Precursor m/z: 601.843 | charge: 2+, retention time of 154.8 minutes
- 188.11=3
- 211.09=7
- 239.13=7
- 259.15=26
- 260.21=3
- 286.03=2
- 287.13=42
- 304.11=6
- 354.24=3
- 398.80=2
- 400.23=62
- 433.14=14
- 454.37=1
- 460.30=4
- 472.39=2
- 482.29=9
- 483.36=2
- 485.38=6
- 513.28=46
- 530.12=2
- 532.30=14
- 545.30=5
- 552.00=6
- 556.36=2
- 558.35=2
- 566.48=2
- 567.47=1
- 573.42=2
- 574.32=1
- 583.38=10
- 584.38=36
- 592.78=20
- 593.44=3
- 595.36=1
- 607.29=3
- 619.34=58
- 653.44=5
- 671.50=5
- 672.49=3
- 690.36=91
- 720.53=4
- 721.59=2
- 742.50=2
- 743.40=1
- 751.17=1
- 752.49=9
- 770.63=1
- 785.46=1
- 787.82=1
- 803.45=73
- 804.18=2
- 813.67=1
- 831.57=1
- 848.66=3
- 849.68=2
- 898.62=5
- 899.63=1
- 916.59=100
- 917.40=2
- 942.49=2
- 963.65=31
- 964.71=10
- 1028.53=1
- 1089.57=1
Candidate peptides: none found
Measured neutral mass: 1201.671 Da

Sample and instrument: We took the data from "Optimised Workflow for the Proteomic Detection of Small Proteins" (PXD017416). Sample: Bacillus subtilis subsp. subtilis str. 168. Sample details: strain: 168 trp+; material: cells; extract: trypsin digest; method: LTQ Orbitrap Elite, CID. The proteins had been digested by trypsin. For these spectra the fragmentation method was CID. Low-resolution MS/MS; allow 0.5 m/z on fragment masses.